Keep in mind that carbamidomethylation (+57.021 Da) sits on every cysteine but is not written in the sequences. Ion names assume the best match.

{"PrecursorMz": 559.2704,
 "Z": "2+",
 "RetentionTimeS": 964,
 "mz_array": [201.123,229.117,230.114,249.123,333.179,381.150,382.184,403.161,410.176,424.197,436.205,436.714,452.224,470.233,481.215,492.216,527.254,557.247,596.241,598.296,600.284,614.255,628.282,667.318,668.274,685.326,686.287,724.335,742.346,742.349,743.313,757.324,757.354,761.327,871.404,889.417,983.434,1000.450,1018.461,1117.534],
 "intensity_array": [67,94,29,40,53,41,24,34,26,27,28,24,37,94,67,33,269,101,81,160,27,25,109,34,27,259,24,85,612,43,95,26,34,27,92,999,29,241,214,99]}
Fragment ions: y3 +ADK at 333.18, y4 +H at 470.23, y5 +G at 527.25, y6 +A at 598.30, y7 +S at 685.33, y8 +G at 742.35, y9 +F at 889.42, y10 +E at 1018.46, b2 +VE at 229.12, y4-H2O at 452.22, y7-H2O at 667.32, y8-H2O at 724.34, y9-H2O at 871.40, y9-H2O++ at 436.21, y10-H2O at 1000.45, a2 at 201.12, prec at 1117.53, int(GHAD) at 381.15
Suggested sequence: VEFGSAGHADK
ID confidence: 0.90
Monoisotopic mass: 1116.5200 Da | Bond coverage: 8 of 10 | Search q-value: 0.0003 | Neutral mass: 1116.526 Da | Cleavage: one end was not made by the enzyme | Residues the ladder does not order: A9-K11

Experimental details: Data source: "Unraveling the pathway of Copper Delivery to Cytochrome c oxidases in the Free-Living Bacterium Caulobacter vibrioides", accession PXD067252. Organism of origin: Caulobacter vibrioides NA1000. Recorded for this sample: strain: NA1000; material: whole cells. Enzymatic digestion was performed using trypsin. For these measurements the instrument was timsTOF Pro.